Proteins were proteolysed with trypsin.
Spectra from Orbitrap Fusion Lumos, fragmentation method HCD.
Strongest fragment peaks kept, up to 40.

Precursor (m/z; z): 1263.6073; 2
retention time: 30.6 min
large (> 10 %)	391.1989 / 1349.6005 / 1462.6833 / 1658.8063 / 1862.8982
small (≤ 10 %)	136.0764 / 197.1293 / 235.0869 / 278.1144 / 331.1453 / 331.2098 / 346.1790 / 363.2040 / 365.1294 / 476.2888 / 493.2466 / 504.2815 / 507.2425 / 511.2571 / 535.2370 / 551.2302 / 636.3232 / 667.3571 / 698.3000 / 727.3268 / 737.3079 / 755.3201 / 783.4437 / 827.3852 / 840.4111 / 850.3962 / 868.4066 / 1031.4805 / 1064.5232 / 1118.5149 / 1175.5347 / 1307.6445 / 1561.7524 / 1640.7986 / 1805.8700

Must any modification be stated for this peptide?
Yes, as follows: carbamidomethylation on C6 and carbamidomethylation on C18.

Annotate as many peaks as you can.
511.26: y4; 667.36: y5; 827.39: y6; 1031.48: y8; 1118.51: y9; 1175.53: y10; 1349.60: y12; 1462.68: y13; 1561.75: y14; 1658.81: y15; 1805.87: y16; 1862.90: y17; 391.20: b4; 504.28: b5; 868.41: b8; 1064.52: b10; 493.25: y4-H2O; 1640.80: y15-H2O; 850.40: b8-H2O; 363.20: a4; 476.29: a5; 840.41: a8; 197.13: internal-PV; 278.11: internal-GYG; 331.15: internal-GIC(+57.02); 346.18: internal-PTF; 365.13: internal-C(+57.02)GF; 136.08: immonium Y

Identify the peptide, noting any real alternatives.
LGYGIC(+57.02)GFPVLSSGSGFC(+57.02)RPTFF - 0.99

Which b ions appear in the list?
b4, b5, b8 and b10.

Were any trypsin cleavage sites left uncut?
Zero.

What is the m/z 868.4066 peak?
What appears at m/z 868.4066 is b8, namely the first 8 residues (LGYGICGF), charge 1+.

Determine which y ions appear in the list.
y4, y5, y6, y8, y9, y10, y12, y13, y14, y15, y16 and y17.